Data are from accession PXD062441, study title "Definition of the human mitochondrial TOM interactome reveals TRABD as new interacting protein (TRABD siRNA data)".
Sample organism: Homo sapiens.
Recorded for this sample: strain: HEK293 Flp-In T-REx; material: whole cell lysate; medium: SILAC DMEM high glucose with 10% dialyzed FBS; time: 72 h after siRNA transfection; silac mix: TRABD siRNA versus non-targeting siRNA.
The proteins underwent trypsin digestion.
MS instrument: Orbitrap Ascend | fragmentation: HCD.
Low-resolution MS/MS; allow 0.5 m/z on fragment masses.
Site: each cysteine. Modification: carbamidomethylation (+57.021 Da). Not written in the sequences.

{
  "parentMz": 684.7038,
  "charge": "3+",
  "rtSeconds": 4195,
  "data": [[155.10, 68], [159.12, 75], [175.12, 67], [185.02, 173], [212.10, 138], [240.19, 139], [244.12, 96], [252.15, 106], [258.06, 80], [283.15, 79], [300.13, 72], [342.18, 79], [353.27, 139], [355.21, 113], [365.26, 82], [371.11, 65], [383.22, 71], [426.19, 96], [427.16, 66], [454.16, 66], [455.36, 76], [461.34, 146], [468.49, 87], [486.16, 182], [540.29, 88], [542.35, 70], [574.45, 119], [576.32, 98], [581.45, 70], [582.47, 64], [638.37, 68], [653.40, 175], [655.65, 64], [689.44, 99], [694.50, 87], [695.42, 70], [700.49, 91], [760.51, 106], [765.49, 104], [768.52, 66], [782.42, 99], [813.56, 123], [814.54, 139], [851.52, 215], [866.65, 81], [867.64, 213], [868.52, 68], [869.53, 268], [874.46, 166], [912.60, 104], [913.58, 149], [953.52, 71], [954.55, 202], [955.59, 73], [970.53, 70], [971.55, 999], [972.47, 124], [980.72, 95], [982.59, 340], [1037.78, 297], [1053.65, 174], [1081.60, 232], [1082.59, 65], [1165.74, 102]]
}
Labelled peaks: [(185.02, "y(1)+"), (461.34, "y(3)+"), (576.32, "y(4)+"), (689.44, "y(5)+"), (760.51, "y(6)+"), (874.46, "y(7)+"), (971.55, "y(8)+"), (486.16, "y(8)++"), (700.49, "y(12)++"), (540.29, "b(4)+"), (653.40, "b(5)+"), (782.42, "b(6)+"), (982.59, "b(8)+"), (1081.60, "b(9)+"), (953.52, "y(8)-H2O+"), (765.49, "b(6)-NH3+"), (851.52, "b(7)-H2O+"), (383.22, "a(3)+"), (954.55, "y(8)-NH3+ or a(8)+"), (972.47, "y(8)+ isotope"), (1082.59, "b(9)+ isotope")]
Putative peptide: R[+10.0083]FPELESLVPNALDYIR[+10.0083] - 0.99
PTMs: a heavy SILAC label on R1 and a heavy SILAC label on R17
Share of listed intensity explained: 46%
Neutral mass: 2051.090 Da
Residues whose order the peaks leave open: R1-E4, S7-L8, Y15-I16